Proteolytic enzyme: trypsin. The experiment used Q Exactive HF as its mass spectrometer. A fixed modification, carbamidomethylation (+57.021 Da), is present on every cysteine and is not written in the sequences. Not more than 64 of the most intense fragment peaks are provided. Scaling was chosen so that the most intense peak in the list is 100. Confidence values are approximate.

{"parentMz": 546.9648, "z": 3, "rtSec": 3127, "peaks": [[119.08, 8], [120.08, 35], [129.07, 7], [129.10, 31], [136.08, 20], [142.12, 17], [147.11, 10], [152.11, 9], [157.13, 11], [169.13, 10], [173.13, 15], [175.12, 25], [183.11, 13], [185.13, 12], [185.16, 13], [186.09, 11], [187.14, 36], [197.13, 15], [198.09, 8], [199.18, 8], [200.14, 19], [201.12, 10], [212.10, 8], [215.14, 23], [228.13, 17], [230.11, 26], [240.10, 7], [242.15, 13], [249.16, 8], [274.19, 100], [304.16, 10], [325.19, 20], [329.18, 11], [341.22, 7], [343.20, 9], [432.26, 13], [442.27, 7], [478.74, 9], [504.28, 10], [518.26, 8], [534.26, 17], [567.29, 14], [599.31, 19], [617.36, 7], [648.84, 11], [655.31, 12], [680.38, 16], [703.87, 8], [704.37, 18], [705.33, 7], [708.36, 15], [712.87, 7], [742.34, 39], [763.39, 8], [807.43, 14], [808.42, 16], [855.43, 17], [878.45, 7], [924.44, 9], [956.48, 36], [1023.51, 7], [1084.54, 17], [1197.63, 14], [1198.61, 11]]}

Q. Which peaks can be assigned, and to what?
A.
internal LS-CO: 173.13
y(1): 175.12
internal LS-H2O: 183.11
a(2): 187.14
b(2)-H2O: 197.13
internal QV-CO: 200.14
internal LS: 201.12
internal TQ-H2O: 212.10
b(2): 215.14
internal QV: 228.13
internal TQ: 230.11
internal LQ: 242.15
y(2): 274.19
b(3)-H2O: 325.19
internal TQV: 329.18
internal QVL: 341.22
b(3): 343.20
b(4): 442.27
y(8)++: 478.74
y(4): 518.26
y(9)-NH3++: 534.26
y(10)++: 599.31
y(11)++: 648.84
y(5): 655.31
y(12)-H2O++: 703.87
y(12)-NH3++: 704.37
y(12)++: 712.87
y(6): 742.34
y(13)++: 763.39
y(7): 855.43
y(8): 956.48
y(9): 1084.54
y(10): 1197.63

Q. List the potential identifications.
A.
#1 LTQVLQTLSHEDVR 99%

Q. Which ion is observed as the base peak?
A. The peak at m/z 274.19 belongs to y(2), i.e. the last 2 residues (VR), charge 1+.

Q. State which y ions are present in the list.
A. y1, y2, y4, y5, y6, y7, y8, y9, y10, y11, y12 and y13.